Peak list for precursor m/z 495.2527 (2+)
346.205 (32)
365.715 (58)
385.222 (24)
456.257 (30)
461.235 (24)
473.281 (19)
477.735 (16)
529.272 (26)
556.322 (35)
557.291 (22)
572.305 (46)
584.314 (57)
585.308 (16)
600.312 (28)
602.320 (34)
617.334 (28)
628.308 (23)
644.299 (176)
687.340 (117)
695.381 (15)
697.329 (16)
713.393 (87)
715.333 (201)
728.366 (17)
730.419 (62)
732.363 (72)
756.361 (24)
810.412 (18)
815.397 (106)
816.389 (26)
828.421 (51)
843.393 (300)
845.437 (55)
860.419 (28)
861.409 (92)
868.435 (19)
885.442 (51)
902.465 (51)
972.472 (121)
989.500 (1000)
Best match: SGDLRDAQK - firm, 99%
PTMs: none; Molecular formula: C39H68N14O16; Mass error: -3.0 ppm; Intensity explained: 78%; Cleavages seen: 8 of 8; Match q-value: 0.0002; Stretches of unproven order: none
Ion assignments:
346.205 (32) (y3)
365.715 (58) (y6++)
385.222 (24) (n/a)
456.257 (30) (internal LRDA)
461.235 (24) (y4)
473.281 (19) (n/a)
477.735 (16) (n/a)
529.272 (26) (b5)
556.322 (35) (n/a)
557.291 (22) (n/a)
572.305 (46) (n/a)
584.314 (57) (n/a)
585.308 (16) (n/a)
600.312 (28) (y5-NH3)
602.320 (34) (n/a)
617.334 (28) (y5)
628.308 (23) (n/a)
644.299 (176) (b6)
687.340 (117) (a7)
695.381 (15) (n/a)
697.329 (16) (b7-H2O)
713.393 (87) (y6-NH3)
715.333 (201) (b7)
728.366 (17) (n/a)
730.419 (62) (y6)
732.363 (72) (n/a)
756.361 (24) (n/a)
810.412 (18) (n/a)
815.397 (106) (a8)
816.389 (26) (n/a)
828.421 (51) (y7-NH3)
843.393 (300) (b8)
845.437 (55) (y7)
860.419 (28) (n/a)
861.409 (92) (n/a)
868.435 (19) (n/a)
885.442 (51) (y8-NH3)
902.465 (51) (y8)
972.472 (121) (n/a)
989.500 (1000) (precursor)

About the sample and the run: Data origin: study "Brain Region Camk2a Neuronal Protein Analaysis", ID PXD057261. Sample source (organism): Mus musculus. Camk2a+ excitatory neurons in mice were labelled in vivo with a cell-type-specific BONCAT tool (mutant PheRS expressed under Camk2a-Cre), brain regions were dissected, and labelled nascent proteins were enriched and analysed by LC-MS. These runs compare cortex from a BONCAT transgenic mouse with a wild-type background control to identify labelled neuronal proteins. The sample: extract: BONCAT-labelled protein enrichment (DBCO beads). The proteins had been digested by trypsin. Which instrument? timsTOF Pro.